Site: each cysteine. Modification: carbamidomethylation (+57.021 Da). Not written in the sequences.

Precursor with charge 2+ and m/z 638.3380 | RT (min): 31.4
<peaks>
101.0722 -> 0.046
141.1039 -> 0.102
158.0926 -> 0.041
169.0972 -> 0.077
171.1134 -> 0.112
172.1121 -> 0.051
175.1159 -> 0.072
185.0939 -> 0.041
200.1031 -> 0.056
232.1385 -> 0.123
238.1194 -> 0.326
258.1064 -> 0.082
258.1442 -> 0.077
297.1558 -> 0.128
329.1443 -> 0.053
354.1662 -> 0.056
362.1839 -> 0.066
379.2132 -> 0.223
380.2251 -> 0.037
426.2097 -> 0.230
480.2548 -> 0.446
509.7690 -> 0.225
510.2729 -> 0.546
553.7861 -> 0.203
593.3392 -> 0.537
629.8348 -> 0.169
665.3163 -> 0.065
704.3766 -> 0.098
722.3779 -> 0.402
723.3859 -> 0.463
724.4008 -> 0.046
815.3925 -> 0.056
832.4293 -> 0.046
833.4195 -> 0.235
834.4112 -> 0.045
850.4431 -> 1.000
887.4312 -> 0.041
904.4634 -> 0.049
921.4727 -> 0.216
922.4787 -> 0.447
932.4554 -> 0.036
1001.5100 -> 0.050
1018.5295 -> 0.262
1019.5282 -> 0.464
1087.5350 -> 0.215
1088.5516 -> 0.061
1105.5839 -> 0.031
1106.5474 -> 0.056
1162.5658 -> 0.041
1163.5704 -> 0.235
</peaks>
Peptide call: LGSPAQELTFGR (firm)
PTMs: none; Theoretical neutral mass: 1274.6619 Da; Precursor mass error: -0.4 ppm; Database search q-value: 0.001; Observed mass: 1274.661 Da; Residues the ladder does not order: none
Annotated peaks:
<peaks>
101.0722 -> 0.046 "immonium Q"
141.1039 -> 0.102 "unassigned"
158.0926 -> 0.041 "y1-NH3"
169.0972 -> 0.077 "internal PA"
171.1134 -> 0.112 "b2"
172.1121 -> 0.051 "unassigned"
175.1159 -> 0.072 "y1"
185.0939 -> 0.041 "unassigned"
200.1031 -> 0.056 "internal AQ"
232.1385 -> 0.123 "y2"
238.1194 -> 0.326 "unassigned"
258.1064 -> 0.082 "internal QE"
258.1442 -> 0.077 "b3"
297.1558 -> 0.128 "internal PAQ"
329.1443 -> 0.053 "internal AQE"
354.1662 -> 0.056 "unassigned"
362.1839 -> 0.066 "y3-NH3"
379.2132 -> 0.223 "y3"
380.2251 -> 0.037 "unassigned"
426.2097 -> 0.230 "unassigned"
480.2548 -> 0.446 "y4"
509.7690 -> 0.225 "y9 2+"
510.2729 -> 0.546 "unassigned"
553.7861 -> 0.203 "unassigned"
593.3392 -> 0.537 "y5"
629.8348 -> 0.169 "precursor-NH3 2+"
665.3163 -> 0.065 "b7-H2O"
704.3766 -> 0.098 "y6-H2O"
722.3779 -> 0.402 "y6"
723.3859 -> 0.463 "unassigned"
724.4008 -> 0.046 "unassigned"
815.3925 -> 0.056 "unassigned"
832.4293 -> 0.046 "y7-H2O"
833.4195 -> 0.235 "y7-NH3"
834.4112 -> 0.045 "unassigned"
850.4431 -> 1.000 "y7"
887.4312 -> 0.041 "unassigned"
904.4634 -> 0.049 "y8-NH3"
921.4727 -> 0.216 "y8"
922.4787 -> 0.447 "unassigned"
932.4554 -> 0.036 "unassigned"
1001.5100 -> 0.050 "y9-NH3"
1018.5295 -> 0.262 "y9"
1019.5282 -> 0.464 "unassigned"
1087.5350 -> 0.215 "y10-H2O"
1088.5516 -> 0.061 "y10-NH3"
1105.5839 -> 0.031 "y10"
1106.5474 -> 0.056 "unassigned"
1162.5658 -> 0.041 "y11"
1163.5704 -> 0.235 "unassigned"
</peaks>

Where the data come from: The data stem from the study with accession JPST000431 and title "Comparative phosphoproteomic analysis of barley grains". Sample details: organism: Hordeum vulgare; material: seed embryo; extract: phosphopeptide enrichment (HAMMOC). Protein cleavage by trypsin. Mass spectrometer: TripleTOF 5600.